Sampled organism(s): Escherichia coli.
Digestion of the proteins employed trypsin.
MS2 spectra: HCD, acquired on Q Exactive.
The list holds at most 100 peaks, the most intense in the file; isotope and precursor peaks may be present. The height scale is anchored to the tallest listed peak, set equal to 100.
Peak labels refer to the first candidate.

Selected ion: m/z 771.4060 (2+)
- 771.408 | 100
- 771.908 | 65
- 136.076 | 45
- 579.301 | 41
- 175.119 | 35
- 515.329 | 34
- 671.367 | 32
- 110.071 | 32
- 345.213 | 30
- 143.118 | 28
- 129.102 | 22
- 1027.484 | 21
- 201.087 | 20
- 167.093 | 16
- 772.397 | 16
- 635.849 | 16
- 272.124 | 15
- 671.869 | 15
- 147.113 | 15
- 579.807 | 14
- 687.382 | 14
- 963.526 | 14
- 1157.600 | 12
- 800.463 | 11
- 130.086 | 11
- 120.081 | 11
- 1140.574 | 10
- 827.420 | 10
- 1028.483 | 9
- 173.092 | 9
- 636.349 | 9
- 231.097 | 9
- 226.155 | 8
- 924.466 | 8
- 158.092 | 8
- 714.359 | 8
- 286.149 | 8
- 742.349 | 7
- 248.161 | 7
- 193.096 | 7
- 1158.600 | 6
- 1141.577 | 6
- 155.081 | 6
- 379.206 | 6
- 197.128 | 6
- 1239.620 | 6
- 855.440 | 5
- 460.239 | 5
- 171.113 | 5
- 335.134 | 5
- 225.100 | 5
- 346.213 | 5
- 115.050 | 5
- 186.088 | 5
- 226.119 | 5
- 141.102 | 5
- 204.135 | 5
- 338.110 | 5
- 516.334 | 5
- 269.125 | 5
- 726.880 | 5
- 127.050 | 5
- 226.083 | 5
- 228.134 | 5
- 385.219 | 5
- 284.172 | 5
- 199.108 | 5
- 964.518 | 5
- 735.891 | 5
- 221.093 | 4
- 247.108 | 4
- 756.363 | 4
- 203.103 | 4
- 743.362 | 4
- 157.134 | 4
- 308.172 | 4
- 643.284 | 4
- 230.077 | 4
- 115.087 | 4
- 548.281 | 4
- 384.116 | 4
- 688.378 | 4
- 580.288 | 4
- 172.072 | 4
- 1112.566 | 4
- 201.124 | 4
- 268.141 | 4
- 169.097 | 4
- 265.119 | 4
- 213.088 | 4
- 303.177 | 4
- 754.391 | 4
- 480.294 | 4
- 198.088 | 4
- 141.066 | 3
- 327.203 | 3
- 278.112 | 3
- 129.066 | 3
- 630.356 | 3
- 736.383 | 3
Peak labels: 110.071 (imm. H), 136.076 (imm. Y), 143.118 (internal-IG-CO), 158.092 (y1-NH3), 171.113 (internal-IG), 173.092 (a2), 175.119 (y1), 201.087 (b2), 228.134 (internal-VQ), 272.124 (b3), 286.149 (y2-NH3), 303.177 (y2), 308.172 (internal-IH(cam)), 379.206 (internal-AIH(cam)), 385.219 (y3-NH3), 515.329 (y4), 516.334 (y4 M+1), 579.301 (y9 2+), 579.807 (y9 2+ M+1), 630.356 (y5), 635.849 (y10 2+), 636.349 (y10 2+ M+1), 671.367 (y11 2+), 671.869 (y11 2+ M+1), 687.382 (y6), 714.359 (a6), 726.880 (y12-H2O 2+), 735.891 (y12 2+), 742.349 (b6), 771.408 (parent 2+), 771.908 (parent 2+ M+1), 800.463 (y7), 855.440 (b7), 963.526 (y8), 1027.484 (b9), 1028.483 (b9 M+1), 1112.566 (a10), 1140.574 (b10), 1141.577 (b10 M+1), 1157.600 (y9), 1158.600 (y9 M+1)
ID: AEAIH(cam)YIGDLVQR
Estimated confidence: 90%
Mods: carbamidomethylation on H5
Explained intensity: 65%
Bonds covered: 12 of 12
Protein match: DNA-directed RNA polymerase subunit alpha (rpoA, P0A7Z6)
Location: 272-284
Species: Escherichia coli
Order not fixed by the main ion series: none